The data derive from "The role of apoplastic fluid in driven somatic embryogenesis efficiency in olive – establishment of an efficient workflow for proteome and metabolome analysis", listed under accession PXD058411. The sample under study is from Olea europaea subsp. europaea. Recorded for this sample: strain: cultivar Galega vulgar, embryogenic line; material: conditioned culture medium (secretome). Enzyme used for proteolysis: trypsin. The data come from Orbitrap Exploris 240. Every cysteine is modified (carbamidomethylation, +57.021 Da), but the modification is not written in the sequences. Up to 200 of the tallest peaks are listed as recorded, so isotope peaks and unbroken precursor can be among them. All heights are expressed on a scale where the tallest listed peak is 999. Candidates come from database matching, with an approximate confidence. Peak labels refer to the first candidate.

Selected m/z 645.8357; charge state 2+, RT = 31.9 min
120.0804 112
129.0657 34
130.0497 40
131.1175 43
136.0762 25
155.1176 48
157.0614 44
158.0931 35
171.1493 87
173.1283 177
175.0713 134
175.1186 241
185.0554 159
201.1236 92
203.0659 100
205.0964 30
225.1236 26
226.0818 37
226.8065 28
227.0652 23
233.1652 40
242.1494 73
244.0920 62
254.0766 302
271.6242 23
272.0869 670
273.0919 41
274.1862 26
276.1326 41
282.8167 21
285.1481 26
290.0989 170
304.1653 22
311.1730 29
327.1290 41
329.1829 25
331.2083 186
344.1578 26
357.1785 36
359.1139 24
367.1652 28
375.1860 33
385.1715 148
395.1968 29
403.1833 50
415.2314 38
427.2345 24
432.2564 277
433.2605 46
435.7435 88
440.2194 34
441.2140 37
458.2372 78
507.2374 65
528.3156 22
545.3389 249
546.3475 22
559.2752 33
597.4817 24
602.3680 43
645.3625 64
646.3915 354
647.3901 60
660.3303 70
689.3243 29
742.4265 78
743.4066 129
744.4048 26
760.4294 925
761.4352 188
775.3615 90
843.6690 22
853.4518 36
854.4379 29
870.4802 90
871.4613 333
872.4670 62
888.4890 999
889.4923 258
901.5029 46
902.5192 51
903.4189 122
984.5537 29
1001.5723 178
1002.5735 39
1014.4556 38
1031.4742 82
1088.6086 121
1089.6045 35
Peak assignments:
- y1 +R, 175.1186
- y2 +V, 274.1862
- y3 +G, 331.2083
- y4 +T, 432.2564
- y5 +L, 545.3389
- y7 +NT, 760.4294
- y8 +Q, 888.4890
- y9 +L, 1001.5723
- y10 +S, 1088.6086
- b2 +DS, 203.0659
- b3 +S, 290.0989
- b4 +L, 403.1833
- y1-NH3, 158.0931
- y4-NH3, 415.2314
- y5-NH3, 528.3156
- y7-H2O, 742.4265
- y7-NH3, 743.4066
- y8-H2O, 870.4802
- y8-NH3, 871.4613
- y8-H2O^2, 435.7435
- y9-NH3, 984.5537
- b2-H2O, 185.0554
- b3-H2O, 272.0869
- b4-H2O, 385.1715
- a2, 175.0713
- a4, 375.1860
- internal SL-CO, 173.1283
- internal SL, 201.1236
- internal LQ, 242.1494
- internal SLQ-H2O, 311.1730
- internal SLQ, 329.1829
- internal QNT, 344.1578
- b3-H2O 13C, 273.0919
- y4 13C, 433.2605
- y5 13C, 546.3475
- y7-NH3 13C, 744.4048
- y7 13C, 761.4352
- y8-NH3 13C, 872.4670
- y8 13C, 889.4923
- y9 13C, 1002.5735
- y10 13C, 1089.6045
Candidates: {"DSSLQNTLTGVR": 0.99}
Monoisotopic mass: 1289.6575 Da; Mass error: -0.5 ppm; Backbone bonds with an ion: 9 of 11; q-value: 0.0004; Neutral mass: 1289.657 Da; Residues whose order the peaks leave open: D1-S2, N6-T7